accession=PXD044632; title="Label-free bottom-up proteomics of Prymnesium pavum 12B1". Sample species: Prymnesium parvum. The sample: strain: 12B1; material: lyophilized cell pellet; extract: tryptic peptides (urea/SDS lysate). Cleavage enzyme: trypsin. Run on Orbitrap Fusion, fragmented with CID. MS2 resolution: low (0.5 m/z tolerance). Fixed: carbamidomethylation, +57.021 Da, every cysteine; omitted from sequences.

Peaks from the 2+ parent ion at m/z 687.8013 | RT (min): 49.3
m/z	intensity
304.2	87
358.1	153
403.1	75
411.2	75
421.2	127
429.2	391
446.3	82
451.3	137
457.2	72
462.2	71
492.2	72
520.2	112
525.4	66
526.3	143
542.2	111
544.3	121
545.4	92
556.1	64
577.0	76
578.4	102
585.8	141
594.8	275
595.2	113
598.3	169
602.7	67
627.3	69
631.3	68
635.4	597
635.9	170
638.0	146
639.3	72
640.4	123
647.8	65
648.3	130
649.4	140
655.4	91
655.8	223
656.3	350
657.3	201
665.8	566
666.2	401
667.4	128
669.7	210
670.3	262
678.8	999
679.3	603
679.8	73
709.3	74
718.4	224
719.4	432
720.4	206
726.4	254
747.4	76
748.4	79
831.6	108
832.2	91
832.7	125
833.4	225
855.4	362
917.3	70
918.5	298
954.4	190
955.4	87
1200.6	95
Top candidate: VSSM[+15.9949]VEQM[+15.9949]FER
Estimated confidence: firm, 99%
Other contenders: n/a
Modifications: oxidation on M4 and oxidation on M8
Formula: C56H91N15O21S2
Theoretical neutral mass: 1373.5955 Da
Error: -5.4 ppm
Intensity explained: 28%
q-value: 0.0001
Measured neutral mass: 1373.588 Da
Residues the ladder does not order: V1-S2, S3-M4
Matched peaks:
678.8	p-H2O++
855.4	y6
594.8	y9++
726.4	y5
954.4	y7
598.3	y4
649.4	b6
451.3	y3
421.2	b4
520.2	b5
1200.6	b10
955.4	y7 iso1
304.2	y2
403.1	b4-H2O
709.3	y5-NH3
492.2	a5
631.3	b6-H2O